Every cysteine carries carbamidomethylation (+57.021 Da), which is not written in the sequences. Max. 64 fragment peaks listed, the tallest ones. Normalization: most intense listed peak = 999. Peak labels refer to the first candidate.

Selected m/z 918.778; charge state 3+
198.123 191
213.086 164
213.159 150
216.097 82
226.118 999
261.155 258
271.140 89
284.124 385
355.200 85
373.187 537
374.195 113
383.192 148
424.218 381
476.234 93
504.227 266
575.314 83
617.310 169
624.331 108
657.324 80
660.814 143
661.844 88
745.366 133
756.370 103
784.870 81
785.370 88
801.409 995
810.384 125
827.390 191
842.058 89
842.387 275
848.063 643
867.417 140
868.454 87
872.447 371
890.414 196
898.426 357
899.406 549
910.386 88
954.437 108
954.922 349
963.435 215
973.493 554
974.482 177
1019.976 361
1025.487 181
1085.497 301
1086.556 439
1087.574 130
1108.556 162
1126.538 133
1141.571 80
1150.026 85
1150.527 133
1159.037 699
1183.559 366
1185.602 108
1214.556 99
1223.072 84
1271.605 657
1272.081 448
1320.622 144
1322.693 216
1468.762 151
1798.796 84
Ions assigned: int. PQ-28 198.123 | b2 213.159 | int. GTG 216.097 | int. PQ 226.118 | y3 261.155 | int. PQF 373.187 | y4 424.218 | int. PQFM 504.227 | int. PQFML 617.310 | y6 624.331 | y14^2+ 660.814 | int. PQFMLQ 745.366 | y16^2+ 784.870 | y16^2+ isotope 785.370 | y17^2+ 842.387 | y25^3+ 848.063 | y9 867.417 | y19^2+ 899.406 | y20-18^2+ 954.437 | y20-17^2+ 954.922 | y20^2+ 963.435 | y21^2+ 1019.976 | y11 1025.487 | y22^2+ 1085.497 | y12 1126.538 | y23-18^2+ 1150.026 | y23-17^2+ 1150.527 | y23^2+ 1159.037 | y13 1183.559 | y24-17^2+ 1214.556 | y24^2+ 1223.072 | y14 1320.622
Matches: {"VIPQFMLQGGDFTHGTGTGGESIYGGK": 0.99}
Modified residues: none
Elemental formula: C122H184N32O39S
Calculated mass: 2753.3119 Da
Explained intensity: 54%
Cleavages seen: 17 of 26
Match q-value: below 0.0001
From protein: Peptidyl-prolyl cis-trans isomerase (Esi_0079_0074, D7G6P5)
Residues: 89-115
Observed mass: 2753.312 Da
Order taken from the database: V1-I2, F12-T13, G17-T18, G19-E21, S22-I23, G25-K27

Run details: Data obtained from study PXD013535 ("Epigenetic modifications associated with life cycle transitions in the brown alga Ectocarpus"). The sample was prepared from Ectocarpus siliculosus. Conditions of this sample: strain: Ec32; material: histones from isolated nuclei; extract: acid-extracted histones, SDS-PAGE gel band, protease digest. The protease here was trypsin. The spectra come from Q Exactive HF-X, and fragmentation was by HCD.